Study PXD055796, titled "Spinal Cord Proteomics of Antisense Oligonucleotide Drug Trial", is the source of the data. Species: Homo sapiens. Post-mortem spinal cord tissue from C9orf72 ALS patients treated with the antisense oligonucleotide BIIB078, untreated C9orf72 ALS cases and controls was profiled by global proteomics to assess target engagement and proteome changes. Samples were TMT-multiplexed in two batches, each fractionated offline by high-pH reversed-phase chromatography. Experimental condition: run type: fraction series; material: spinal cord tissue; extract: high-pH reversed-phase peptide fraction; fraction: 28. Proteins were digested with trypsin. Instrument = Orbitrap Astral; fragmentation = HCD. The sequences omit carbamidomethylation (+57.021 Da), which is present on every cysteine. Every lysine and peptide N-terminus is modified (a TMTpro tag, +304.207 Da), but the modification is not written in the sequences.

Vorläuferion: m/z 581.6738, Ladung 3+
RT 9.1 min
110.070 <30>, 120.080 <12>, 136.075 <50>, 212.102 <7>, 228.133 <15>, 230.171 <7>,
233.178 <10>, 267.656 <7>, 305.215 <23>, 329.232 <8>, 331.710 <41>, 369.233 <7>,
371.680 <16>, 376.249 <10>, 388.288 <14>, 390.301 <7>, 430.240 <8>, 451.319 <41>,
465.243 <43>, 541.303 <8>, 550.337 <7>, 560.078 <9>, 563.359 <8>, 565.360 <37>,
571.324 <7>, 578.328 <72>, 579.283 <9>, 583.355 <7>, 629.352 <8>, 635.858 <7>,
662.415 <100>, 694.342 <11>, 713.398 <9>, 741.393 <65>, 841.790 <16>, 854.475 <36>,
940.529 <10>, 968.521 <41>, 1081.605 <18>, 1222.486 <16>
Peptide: CIYLNIPNK
ID confidence: 0.99
Mods: only the fixed ones; Chemical formula: C67[13C]14H133N15[15N]4O20S; Bond coverage: 8 of 8; Taxon: Homo sapiens; Neutral mass: 1742.000 Da; Specificity: one end was not made by the enzyme; Order not shown by the fragments: none
Assignments:
110.070 <30> unassigned, 120.080 <12> unassigned, 136.075 <50> imm Y, 212.102 <7> int. PN, 228.133 <15> int. LN, 230.171 <7> unassigned,
233.178 <10> unassigned, 267.656 <7> unassigned, 305.215 <23> tag ion, 329.232 <8> unassigned, 331.710 <41> y(3)^2+, 369.233 <7> unassigned,
371.680 <16> unassigned, 376.249 <10> unassigned, 388.288 <14> unassigned, 390.301 <7> unassigned, 430.240 <8> unassigned, 451.319 <41> y(1),
465.243 <43> b(1), 541.303 <8> unassigned, 550.337 <7> a(2), 560.078 <9> unassigned, 563.359 <8> unassigned, 565.360 <37> y(2),
571.324 <7> unassigned, 578.328 <72> b(2), 579.283 <9> unassigned, 583.355 <7> y(7)^2+, 629.352 <8> unassigned, 635.858 <7> unassigned,
662.415 <100> y(3), 694.342 <11> unassigned, 713.398 <9> a(3), 741.393 <65> b(3), 841.790 <16> unassigned, 854.475 <36> b(4),
940.529 <10> a(5), 968.521 <41> b(5), 1081.605 <18> b(6), 1222.486 <16> unassigned